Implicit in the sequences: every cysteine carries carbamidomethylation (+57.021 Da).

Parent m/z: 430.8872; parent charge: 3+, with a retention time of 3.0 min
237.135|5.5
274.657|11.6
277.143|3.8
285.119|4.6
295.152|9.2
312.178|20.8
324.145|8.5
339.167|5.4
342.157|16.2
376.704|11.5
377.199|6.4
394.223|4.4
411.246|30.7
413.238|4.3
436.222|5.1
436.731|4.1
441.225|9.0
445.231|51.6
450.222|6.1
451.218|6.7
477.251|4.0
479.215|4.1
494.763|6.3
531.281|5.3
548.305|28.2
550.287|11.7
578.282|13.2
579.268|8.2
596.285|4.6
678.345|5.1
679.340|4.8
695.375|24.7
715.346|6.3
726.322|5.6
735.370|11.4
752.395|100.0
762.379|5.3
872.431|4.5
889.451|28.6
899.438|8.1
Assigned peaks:
mz,ion
312.18,y2+ +HR
411.25,y3+ +V
548.31,y4+ +H
274.66,y4++
695.38,y5+ +F
752.40,y6+ +G
376.70,y6++
889.45,y7+ +H
445.23,y7++
494.76,y8++ +V
596.29,b6+
295.15,y2-NH3+
394.22,y3-NH3+
531.28,y4-NH3+
678.35,y5-NH3+
735.37,y6-NH3+
872.43,y7-NH3+
285.12,b3-H2O+
726.32,b7-NH3+
237.14,VH internal
342.16,HGF internal
441.23,VHGF internal
479.22,HGFH internal
Possible peptides: {"SNTVHGFHVHR": "99%"}
Mods: none
Explained intensity: 78%
Backbone bonds with an ion: 7 of 10
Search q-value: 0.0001
Observed mass: 1289.640 Da
Residues whose order the peaks leave open: S1-T3, H10-R11

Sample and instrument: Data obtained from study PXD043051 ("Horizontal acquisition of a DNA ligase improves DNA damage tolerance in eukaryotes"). This sample is of Adineta vaga origin. Sample details: material: whole animal soluble protein extract. Digest: trypsin. What were the spectra measured on? timsTOF Pro.